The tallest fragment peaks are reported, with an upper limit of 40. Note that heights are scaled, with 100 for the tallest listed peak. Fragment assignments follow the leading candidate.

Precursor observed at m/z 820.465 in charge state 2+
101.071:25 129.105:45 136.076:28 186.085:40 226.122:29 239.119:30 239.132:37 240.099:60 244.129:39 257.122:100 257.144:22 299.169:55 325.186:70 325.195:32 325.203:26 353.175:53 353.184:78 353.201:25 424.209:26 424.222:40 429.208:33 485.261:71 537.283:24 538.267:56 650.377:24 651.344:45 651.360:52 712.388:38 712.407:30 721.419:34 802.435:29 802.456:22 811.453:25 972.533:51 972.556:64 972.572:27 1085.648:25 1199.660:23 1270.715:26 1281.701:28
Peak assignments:
mz,ion
101.071,a1
186.085,b2
239.119,b3-H2O
240.099,b3-NH3
244.129,DK internal
257.122,b3
299.169,LAN internal
353.184,b4-NH3
424.222,b5-NH3
429.208,DKAN internal
537.283,b6-H2O
538.267,b6-NH3
650.377,b7-H2O
651.344,b7-NH3
721.419,b8-H2O
802.435,y7
811.453,parent-H2O++
972.533,y9
1085.648,y10
1199.660,y11
1270.715,y12
Top candidate: QGALANIAVDKANLEI (0.90)
PTMs: none
Calculated monoisotopic mass: 1638.8941 Da
Bonds covered: 7 of 15
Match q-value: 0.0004
Source protein: HLA class II histocompatibility antigen, DR alpha chain (HLA-DRA, P01903)
Location: 82-97
Taxon: Homo sapiens
Order not fixed by the main ion series: Q1-G2, A8-V9, D10-I16

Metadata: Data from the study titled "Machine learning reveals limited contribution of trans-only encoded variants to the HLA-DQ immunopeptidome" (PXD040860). The origin of the sample is Homo sapiens. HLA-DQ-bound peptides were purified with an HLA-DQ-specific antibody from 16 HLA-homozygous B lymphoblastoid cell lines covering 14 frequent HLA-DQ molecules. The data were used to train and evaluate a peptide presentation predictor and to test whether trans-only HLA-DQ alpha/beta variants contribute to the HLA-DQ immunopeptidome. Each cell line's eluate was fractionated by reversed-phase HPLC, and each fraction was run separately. Sample details: run type: fraction series; strain: IHW09060; material: HLA-homozygous B lymphoblastoid cells; medium: RPMI with 15% fetal bovine serum and sodium pyruvate; extract: HLA-DQ-bound peptides (SPVL3 antibody affinity eluate); fraction: RP-HPLC fraction 23. The peptides under study were measured in the absence of a protease digestion step. Which instrument? TripleTOF 5600.